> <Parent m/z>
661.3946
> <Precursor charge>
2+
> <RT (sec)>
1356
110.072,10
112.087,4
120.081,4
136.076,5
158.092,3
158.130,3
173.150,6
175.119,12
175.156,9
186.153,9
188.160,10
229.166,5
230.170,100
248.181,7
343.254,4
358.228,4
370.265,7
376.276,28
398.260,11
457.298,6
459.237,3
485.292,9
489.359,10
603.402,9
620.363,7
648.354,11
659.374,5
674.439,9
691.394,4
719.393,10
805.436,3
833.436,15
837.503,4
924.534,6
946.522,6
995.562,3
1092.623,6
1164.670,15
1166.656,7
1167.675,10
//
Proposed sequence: (+229.16)-PASYANIK(+229.16) (0.99)
Modifications: a TMT 6/10/11-plex tag on the N-terminus and a TMT 6/10/11-plex tag on K8 | Calculated mass: 1320.7807 Da | Mass error: -4.6 ppm | Cleavages seen: 6 of 7 | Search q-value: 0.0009 | Protein's organism: Danio rerio | Neutral mass: 1320.775 Da
Assigned peaks:
136.076	imm. Y
230.170	intact tag
370.265	a2
376.276	y1
398.260	b2
457.298	a3
485.292	b3
489.359	y2
603.402	y3
620.363	a4
648.354	b4
674.439	y4
691.394	a5
719.393	b5
805.436	a6
833.436	b6
837.503	y5
924.534	y6
946.522	b7

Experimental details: organism=Danio rerio. Sample conditions: material: testis; time: 21 days exposure. enzyme=trypsin. The instrument was Q Exactive.